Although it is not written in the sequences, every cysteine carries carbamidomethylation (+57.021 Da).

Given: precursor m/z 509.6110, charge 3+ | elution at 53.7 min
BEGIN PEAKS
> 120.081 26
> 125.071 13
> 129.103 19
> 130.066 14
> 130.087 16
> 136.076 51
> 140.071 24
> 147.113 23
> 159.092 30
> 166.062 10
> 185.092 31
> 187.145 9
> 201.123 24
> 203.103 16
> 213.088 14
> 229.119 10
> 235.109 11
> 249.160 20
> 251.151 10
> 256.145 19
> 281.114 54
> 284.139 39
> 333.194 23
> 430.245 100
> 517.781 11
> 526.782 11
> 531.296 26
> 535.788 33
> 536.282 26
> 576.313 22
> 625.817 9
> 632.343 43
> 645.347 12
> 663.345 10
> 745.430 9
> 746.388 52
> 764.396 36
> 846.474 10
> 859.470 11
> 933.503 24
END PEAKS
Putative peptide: ETLIHSTITTPWK - 99%
Elemental formula: C70H111N17O21
Intensity explained: 56%
Bonds covered: 9 of 12
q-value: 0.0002
Stretches of unproven order: E1-I4
Fragment assignments: 430.25 y3, 632.34 y5, 284.14 int(PW), 764.40 b7-H2O, 535.79 y9++, 159.09 imm W, 531.30 y4, 933.50 y8, 333.19 y2, 147.11 y1, 576.31 b5-H2O, 129.10 y1-H2O, 256.15 int(PW-CO), 203.10 a2, 130.09 y1-NH3, 213.09 b2-H2O, 526.78 y9-H2O++, 846.47 y7, 663.35 b6-H2O, 251.15 int(IH), 745.43 y6

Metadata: Organisms in this study: Lathyrus oleraceus and Aspergillus oryzae RIB40. Digestion of the proteins employed trypsin. MS used: Orbitrap Exploris 480.